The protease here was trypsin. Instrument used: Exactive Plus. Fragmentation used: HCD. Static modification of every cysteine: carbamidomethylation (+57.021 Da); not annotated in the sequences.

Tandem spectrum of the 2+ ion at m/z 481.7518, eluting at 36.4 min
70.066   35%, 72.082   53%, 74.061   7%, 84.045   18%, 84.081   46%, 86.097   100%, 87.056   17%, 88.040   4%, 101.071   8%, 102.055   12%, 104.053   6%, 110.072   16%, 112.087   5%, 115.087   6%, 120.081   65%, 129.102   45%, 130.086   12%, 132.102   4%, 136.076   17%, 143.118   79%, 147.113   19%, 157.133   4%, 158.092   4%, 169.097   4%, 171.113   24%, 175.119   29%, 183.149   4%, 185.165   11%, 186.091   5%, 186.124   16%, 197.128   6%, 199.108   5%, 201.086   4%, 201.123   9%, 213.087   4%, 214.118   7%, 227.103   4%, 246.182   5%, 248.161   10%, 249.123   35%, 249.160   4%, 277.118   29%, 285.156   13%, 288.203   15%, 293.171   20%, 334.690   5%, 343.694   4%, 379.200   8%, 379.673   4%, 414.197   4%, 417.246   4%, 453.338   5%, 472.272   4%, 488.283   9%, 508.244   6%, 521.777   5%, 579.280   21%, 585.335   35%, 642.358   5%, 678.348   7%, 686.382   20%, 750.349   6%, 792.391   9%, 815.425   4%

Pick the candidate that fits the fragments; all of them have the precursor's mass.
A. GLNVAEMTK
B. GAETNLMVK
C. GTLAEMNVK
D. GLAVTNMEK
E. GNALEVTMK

A, which is GLNVAEMTK. Compare the matched b and y ions: 9 for A, 2 for B, 2 for C, 3 for D and 2 for E.

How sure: 99%
Peaks accounted for: 147.113 is y1 +K, 248.161 is y2 +T, 379.200 is y3 +M, 508.244 is y4 +E, 579.280 is y5 +A, 678.348 is y6 +V, 792.391 is y7 +N, 171.113 is b2 +GL, 285.156 is b3 +N, 129.102 is y1-H2O, 130.086 is y1-NH3, 143.118 is a2, 414.197 is NVAE internal, 72.082 is imm(V), 74.061 is imm(T), 84.045 is imm(E-H2O), 84.081 is imm(K-NH3), 86.097 is imm(L/I), 87.056 is imm(N), 102.055 is imm(E), 104.053 is imm(M)